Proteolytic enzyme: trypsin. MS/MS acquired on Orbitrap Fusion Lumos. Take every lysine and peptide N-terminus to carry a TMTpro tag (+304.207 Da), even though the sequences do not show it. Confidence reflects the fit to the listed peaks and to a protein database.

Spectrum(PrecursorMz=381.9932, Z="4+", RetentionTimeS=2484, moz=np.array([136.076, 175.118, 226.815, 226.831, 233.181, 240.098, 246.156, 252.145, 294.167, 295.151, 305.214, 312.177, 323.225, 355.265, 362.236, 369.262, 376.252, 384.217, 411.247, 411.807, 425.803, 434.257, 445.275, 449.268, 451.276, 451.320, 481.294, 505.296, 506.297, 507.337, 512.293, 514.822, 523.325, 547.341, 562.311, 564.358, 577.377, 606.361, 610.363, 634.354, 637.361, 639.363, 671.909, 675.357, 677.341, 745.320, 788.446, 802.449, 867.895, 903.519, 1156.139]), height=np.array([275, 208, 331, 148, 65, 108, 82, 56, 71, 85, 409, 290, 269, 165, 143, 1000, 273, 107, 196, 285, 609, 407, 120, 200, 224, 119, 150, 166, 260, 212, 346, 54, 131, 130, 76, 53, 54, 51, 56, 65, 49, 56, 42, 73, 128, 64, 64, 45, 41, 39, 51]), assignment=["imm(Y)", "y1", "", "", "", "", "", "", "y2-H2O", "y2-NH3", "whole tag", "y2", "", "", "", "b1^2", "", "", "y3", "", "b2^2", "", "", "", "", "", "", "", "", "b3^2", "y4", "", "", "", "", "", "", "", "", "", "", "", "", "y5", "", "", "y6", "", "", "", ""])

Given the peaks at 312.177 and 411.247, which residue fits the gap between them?
The gap amounts to 99.070; the matching residue is valine (V) at residue mass 99.068.

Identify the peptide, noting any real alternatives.
KLYTVHR (99%)

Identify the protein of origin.
Methyltransferase (Bd1206, Q6MNN8), residues 47 to 53.